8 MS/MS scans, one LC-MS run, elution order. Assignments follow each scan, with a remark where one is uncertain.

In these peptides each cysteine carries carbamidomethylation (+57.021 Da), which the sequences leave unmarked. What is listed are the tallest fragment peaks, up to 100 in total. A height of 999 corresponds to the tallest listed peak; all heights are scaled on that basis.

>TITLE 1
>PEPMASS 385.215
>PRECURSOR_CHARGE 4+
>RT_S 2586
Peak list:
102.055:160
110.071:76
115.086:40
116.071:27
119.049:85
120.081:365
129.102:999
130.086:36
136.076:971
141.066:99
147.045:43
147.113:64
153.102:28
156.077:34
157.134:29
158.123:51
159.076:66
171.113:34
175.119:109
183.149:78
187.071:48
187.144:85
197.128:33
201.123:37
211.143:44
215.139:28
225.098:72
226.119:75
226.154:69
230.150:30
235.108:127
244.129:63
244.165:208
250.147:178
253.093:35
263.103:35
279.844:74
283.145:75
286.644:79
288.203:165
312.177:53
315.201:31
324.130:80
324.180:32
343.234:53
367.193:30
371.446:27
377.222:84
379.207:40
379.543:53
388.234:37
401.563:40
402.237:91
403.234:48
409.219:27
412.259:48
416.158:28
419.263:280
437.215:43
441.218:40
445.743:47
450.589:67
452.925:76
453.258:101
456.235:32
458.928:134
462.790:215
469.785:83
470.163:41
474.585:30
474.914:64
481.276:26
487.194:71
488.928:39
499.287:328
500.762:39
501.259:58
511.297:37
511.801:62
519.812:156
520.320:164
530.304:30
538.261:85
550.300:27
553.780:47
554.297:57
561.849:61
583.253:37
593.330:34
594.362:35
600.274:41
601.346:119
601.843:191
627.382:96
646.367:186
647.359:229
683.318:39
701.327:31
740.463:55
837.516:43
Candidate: YN[Deamidated]HAITPLKPSAPK (95%)
Bond coverage: 12 of 13
Order not fixed by the main ion series: N2-H3
Fragment ions: {"110.071": "Imm-H", "129.102": "y1-18", "130.086": "y1-17", "136.076": "Imm-Y", "147.113": "y1", "226.154": "y2-18", "244.165": "y2", "250.147": "y5^2", "279.844": "y8^3", "315.201": "y3", "324.130": "int N[Deamidated]HA", "379.543": "b10^3", "402.237": "y4", "416.158": "b3", "419.263": "y8^2", "437.215": "int N[Deamidated]HAI", "456.235": "b8^2", "458.928": "y13^3", "469.785": "y9^2", "470.163": "b4-17", "481.276": "y5-18", "487.194": "b4", "499.287": "y5", "561.849": "y11^2", "583.253": "b5-17", "594.362": "int PLKPSA", "600.274": "b5", "627.382": "y6", "683.318": "b6-18", "701.327": "b6", "740.463": "y7", "837.516": "y8"}

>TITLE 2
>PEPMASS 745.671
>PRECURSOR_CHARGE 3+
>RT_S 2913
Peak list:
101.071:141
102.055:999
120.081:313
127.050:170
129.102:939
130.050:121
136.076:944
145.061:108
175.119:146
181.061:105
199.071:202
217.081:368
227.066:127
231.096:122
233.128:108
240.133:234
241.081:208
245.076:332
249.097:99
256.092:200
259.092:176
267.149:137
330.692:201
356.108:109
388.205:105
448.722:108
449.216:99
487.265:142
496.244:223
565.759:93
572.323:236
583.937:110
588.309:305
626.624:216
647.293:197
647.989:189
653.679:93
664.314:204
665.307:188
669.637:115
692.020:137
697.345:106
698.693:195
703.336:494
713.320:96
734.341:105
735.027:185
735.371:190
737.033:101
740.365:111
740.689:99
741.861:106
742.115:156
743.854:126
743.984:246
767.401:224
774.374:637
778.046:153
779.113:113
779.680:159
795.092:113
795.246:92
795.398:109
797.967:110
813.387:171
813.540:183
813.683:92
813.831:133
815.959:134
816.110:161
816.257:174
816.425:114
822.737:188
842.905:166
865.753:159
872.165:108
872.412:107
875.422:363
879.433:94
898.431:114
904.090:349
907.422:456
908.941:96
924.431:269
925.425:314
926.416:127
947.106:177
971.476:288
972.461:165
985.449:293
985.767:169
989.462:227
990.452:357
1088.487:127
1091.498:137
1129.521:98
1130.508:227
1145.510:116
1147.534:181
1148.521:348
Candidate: QHGNIGGPYYGTN[Deamidated]TADTGTGPR (35%) / Q[Deamidated]HGNIGGPYYGTNTADTGTGPR (35%) / QHGN[Deamidated]IGGPYYGTNTADTGTGPR (20%)
Fragment ions (top candidate): {"101.071": "a1", "136.076": "Imm-Y", "175.119": "y1", "249.097": "b2-17", "487.265": "y5", "565.759": "y12-18^2", "588.309": "y6", "647.293": "b7-17", "664.314": "b7", "703.336": "y7", "774.374": "y8", "875.422": "y9", "924.431": "b9", "985.449": "y20^2", "990.452": "y10", "1091.498": "y11", "1130.508": "y12-18", "1148.521": "y12"}

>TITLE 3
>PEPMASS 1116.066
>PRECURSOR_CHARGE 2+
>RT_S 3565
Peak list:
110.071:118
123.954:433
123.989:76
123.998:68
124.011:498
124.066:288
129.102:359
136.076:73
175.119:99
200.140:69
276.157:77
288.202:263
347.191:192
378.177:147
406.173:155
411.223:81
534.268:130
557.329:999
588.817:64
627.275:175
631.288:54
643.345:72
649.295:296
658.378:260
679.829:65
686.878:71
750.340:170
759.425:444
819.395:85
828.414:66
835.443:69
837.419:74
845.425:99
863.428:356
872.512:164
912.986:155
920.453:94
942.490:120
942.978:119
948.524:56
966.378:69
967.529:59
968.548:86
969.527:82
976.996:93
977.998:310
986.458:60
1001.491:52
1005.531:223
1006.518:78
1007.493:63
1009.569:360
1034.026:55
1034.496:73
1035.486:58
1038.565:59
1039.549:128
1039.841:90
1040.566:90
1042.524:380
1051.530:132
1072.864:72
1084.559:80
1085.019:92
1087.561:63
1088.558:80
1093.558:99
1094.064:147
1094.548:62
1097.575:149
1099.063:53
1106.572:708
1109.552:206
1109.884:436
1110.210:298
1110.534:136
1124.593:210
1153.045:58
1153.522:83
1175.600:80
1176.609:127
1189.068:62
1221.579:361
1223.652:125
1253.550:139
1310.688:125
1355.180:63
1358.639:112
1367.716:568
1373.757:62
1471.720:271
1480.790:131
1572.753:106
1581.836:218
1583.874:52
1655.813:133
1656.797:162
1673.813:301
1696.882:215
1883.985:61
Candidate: GYGGAKDTIGSVDHITTPLAEK isolated at M+1 (99%)
Bond coverage: 18 of 21
Order not fixed by the main ion series: G1-Y2, P18-L19
Fragment ions: {"110.071": "Imm-H", "129.102": "y1-18", "136.076": "Imm-Y", "200.140": "int AK", "276.157": "y2", "347.191": "y3", "378.177": "a5", "406.173": "b5", "411.223": "int PLAE", "534.268": "b6", "557.329": "y5", "631.288": "b7-18", "649.295": "b7", "658.378": "y6", "679.829": "b14^2", "750.340": "b8", "759.425": "y7", "828.414": "b17-18^2", "837.419": "b17^2", "845.425": "b9-18", "863.428": "b9", "872.512": "y8", "912.986": "y17^2", "920.453": "b10", "942.490": "b19^2", "948.524": "y18^2", "977.998": "b20^2", "1005.531": "y20^2", "1007.493": "b11", "1009.569": "y9", "1042.524": "b21^2", "1088.558": "b12-18", "1106.572": "precursor-18^2", "1124.593": "y10", "1221.579": "b13", "1223.652": "y11", "1310.688": "y12", "1358.639": "b14", "1367.716": "y13", "1471.720": "b15", "1480.790": "y14", "1572.753": "b16", "1581.836": "y15", "1655.813": "b17-18", "1656.797": "b17-17", "1673.813": "b17", "1696.882": "y16", "1883.985": "b19"}

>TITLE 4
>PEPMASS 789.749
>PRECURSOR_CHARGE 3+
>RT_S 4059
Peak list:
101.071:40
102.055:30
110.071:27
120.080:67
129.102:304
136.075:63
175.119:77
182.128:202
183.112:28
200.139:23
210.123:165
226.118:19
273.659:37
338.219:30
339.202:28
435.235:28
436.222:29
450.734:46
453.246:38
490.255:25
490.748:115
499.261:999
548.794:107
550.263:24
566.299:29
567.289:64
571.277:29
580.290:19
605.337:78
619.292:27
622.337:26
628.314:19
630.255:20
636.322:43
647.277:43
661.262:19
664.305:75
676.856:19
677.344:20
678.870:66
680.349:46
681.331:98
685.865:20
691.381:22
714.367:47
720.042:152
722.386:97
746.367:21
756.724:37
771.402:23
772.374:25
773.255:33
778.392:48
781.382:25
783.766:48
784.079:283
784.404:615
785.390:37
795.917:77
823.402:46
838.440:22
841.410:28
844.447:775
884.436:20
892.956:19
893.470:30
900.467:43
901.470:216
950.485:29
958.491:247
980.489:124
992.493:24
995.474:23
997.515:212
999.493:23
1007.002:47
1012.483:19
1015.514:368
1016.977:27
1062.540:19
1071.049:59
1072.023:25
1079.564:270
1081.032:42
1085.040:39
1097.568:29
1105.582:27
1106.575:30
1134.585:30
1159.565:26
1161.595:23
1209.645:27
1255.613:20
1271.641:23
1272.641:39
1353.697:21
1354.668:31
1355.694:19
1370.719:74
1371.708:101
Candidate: none found

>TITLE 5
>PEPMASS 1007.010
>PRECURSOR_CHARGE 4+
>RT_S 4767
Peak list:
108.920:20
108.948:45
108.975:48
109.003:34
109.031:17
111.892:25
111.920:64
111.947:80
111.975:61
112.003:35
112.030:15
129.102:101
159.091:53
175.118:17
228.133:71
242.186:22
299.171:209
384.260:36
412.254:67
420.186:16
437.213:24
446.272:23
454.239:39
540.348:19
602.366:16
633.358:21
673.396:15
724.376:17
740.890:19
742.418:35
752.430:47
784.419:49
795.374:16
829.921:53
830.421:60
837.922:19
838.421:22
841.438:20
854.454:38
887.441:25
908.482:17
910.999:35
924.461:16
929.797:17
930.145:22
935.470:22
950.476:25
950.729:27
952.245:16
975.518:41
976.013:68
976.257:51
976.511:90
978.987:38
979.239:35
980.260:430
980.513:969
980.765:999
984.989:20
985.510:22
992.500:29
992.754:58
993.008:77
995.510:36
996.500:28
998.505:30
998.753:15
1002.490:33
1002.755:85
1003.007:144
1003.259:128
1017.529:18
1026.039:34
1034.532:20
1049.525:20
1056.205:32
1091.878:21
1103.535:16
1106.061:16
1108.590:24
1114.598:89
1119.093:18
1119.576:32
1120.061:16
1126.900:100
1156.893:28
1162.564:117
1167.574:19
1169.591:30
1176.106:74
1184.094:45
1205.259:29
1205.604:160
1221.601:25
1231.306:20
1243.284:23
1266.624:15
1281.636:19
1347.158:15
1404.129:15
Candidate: LNALKPDNRIESEGGLIETW[Oxidation]NPNNKPFQCAGVALSR (45%) / LNALKPDNRIESEGGLIETWNP[Oxidation]NNKPFQCAGVALSR (25%) / another sequence or form (30%)
Fragment ions (top candidate): {"159.091": "Imm-W", "175.118": "y1", "228.133": "b2", "299.171": "b3", "384.260": "a4", "412.254": "b4", "446.272": "y4", "454.239": "int PNNK", "540.348": "b5", "602.366": "y6", "673.396": "y7", "724.376": "y13^2", "740.890": "b13^2", "752.430": "b7", "829.921": "y15^2", "830.421": "y15^2+i", "854.454": "b16^2", "910.999": "b17^2", "975.518": "b18^2", "976.013": "b18^2+i", "976.511": "b18^2+2i", "978.987": "y17-18^2", "1002.755": "precursor-17^4", "1003.007": "precursor-17^4+i", "1003.259": "precursor-17^4+2i", "1017.529": "b19-17^2", "1026.039": "b19^2", "1091.878": "y29^3", "1162.564": "y31^3", "1184.094": "b21^2", "1205.259": "y32^3", "1205.604": "y11", "1266.624": "y34^3"}

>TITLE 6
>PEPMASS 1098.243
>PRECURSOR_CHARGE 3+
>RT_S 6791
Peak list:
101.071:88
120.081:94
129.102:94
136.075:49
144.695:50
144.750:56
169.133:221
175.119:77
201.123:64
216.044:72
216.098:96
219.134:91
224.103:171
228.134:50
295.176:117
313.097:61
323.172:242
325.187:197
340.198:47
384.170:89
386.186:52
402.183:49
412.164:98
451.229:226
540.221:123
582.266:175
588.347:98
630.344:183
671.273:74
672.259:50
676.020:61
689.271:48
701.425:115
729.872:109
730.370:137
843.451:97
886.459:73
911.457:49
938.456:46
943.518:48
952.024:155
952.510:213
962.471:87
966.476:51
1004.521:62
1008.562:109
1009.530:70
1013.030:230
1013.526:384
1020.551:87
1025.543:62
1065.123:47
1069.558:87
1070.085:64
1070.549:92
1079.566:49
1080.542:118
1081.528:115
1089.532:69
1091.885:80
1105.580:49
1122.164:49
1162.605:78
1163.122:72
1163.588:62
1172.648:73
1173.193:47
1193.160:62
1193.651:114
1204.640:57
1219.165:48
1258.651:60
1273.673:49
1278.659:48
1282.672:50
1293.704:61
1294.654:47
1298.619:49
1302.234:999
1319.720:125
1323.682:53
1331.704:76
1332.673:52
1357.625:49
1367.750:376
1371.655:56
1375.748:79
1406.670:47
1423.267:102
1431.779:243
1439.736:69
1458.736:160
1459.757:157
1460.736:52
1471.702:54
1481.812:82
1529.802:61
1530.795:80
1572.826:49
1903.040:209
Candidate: CGP[Oxidation]VQMPYTLLLPSSKEGLTFRGIPNSISI isolated at M+1 (85%) / another sequence or form (15%)
Bond coverage: 8 of 29
Order not fixed by the main ion series: C1-V4, P7-L10, P13-I24, P25-I28, S29-I30
Fragment ions: {"101.071": "Imm-Q", "120.081": "Imm-F", "136.075": "Imm-Y", "201.123": "y2-18", "219.134": "y2", "313.097": "b3-18", "325.187": "int IPN", "412.164": "b4-18", "540.221": "b5-18", "630.344": "y6", "671.273": "b6-18", "672.259": "b6-17", "689.271": "b6", "701.425": "int PYTLLL", "886.459": "b16-17^2", "943.518": "y18-17^2", "952.024": "y18^2", "1008.562": "y19^2", "1065.123": "y20^2", "1293.704": "y24-17^2", "1302.234": "y24^2", "1331.704": "b24^2", "1367.750": "y25^2", "1423.267": "y26-17^2", "1431.779": "y26^2", "1903.040": "y18"}

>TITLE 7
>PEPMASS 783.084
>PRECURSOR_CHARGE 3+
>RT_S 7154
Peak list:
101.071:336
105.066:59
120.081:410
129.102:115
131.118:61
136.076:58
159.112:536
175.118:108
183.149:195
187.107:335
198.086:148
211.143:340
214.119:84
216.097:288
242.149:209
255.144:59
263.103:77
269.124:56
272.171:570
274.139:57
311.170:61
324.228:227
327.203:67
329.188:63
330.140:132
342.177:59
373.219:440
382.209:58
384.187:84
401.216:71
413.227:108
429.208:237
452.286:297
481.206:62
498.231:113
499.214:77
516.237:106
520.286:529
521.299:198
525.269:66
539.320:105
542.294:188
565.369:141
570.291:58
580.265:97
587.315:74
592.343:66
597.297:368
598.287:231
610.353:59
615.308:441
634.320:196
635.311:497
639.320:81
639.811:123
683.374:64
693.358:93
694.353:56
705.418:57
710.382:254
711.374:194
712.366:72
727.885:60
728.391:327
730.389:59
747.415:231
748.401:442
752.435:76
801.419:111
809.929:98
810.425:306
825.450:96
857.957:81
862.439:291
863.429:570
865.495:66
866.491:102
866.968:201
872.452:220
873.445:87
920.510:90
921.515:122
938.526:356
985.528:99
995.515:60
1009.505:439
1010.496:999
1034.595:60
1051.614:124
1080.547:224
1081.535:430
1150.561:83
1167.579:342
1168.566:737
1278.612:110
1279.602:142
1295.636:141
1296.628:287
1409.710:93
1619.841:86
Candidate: SVSQNVLPLLQSAFDLN[Deamidated]FTPR (98%)
Bond coverage: 18 of 20
Order not fixed by the main ion series: S1-V2, Q4-N5
Fragment ions: {"101.071": "Imm-Q", "120.081": "Imm-F", "159.112": "a2", "175.118": "y1", "183.149": "int LP-28", "187.107": "b2", "198.086": "int SQ-18", "211.143": "int LP", "214.119": "int NV", "216.097": "int SQ", "242.149": "int LQ", "255.144": "y2-17", "263.103": "int FD", "272.171": "y2", "274.139": "b3", "324.228": "int LPL", "327.203": "int NVL", "330.140": "int SQN", "342.177": "int QNV", "373.219": "y3", "384.187": "b4-18", "429.208": "int VSQN", "452.286": "int PLLQ", "498.231": "b5-18", "499.214": "b5-17", "516.237": "b5", "520.286": "y4", "539.320": "int PLLQS", "587.315": "a6", "597.297": "b6-18", "598.287": "b6-17", "610.353": "int PLLQSA", "615.308": "b6", "635.311": "y5", "639.811": "y11-18^2", "710.382": "b7-18", "711.374": "b7-17", "728.391": "b7", "730.389": "y6-18", "748.401": "y6", "801.419": "y14-18^2", "810.425": "y14^2", "825.450": "b8", "857.957": "y15-18^2", "863.429": "y7", "866.968": "y15^2", "920.510": "b9-18", "921.515": "b9-17", "938.526": "b9", "1010.496": "y8", "1034.595": "b10-17", "1051.614": "b10", "1081.535": "y9", "1150.561": "y10-18", "1168.566": "y10", "1278.612": "y11-18", "1279.602": "y11-17", "1296.628": "y11", "1409.710": "y12", "1619.841": "y14"}

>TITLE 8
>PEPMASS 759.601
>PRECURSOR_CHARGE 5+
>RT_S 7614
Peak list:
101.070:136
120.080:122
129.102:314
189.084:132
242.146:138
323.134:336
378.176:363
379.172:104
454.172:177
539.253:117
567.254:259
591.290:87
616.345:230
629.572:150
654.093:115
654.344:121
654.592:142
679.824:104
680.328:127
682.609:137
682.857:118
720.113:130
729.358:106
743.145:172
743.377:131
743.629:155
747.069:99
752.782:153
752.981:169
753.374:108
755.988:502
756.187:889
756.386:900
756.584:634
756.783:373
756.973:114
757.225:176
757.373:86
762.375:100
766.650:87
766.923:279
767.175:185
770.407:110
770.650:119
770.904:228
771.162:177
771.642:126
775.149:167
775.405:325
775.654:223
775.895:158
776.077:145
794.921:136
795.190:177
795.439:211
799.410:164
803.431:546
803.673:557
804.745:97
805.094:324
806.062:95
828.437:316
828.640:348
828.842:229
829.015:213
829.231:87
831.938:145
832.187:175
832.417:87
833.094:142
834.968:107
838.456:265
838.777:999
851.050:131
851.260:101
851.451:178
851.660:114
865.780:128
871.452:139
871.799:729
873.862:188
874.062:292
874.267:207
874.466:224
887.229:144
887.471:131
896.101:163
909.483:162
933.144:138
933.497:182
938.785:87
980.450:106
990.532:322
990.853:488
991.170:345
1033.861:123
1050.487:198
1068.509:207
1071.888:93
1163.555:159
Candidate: QPNMILQGDAIVTSSGKLQLNKVDEN[Deamidated]GTPKPSSLGR (40%) / another sequence or form (60%)
Fragment ions: {"101.070": "a1", "323.134": "b3-17", "454.172": "b4-17", "567.254": "b5-17", "616.345": "y6", "679.824": "y13^2", "680.328": "y13^2+i", "729.358": "y14^2", "747.069": "y21^3", "755.988": "precursor-18^5", "756.187": "precursor-17^5", "756.386": "precursor-17^5+i", "756.584": "precursor-17^5+2i", "756.783": "precursor-17^5+3i", "776.077": "y22^3", "805.094": "y23^3", "838.777": "y24^3", "871.799": "y25^3", "909.483": "y26^3", "980.450": "b9-17", "990.532": "y29^3", "1050.487": "b10-18", "1068.509": "b10"}

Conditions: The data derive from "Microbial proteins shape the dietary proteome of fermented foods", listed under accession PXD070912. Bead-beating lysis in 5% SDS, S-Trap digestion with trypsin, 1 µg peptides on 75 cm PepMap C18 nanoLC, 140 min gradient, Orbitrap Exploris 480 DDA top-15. Sample conditions: material: tempeh; extract: SDS lysate, S-Trap tryptic peptides. The proteins underwent trypsin digestion. Fragment spectra were generated by HCD and measured on Orbitrap Exploris 480.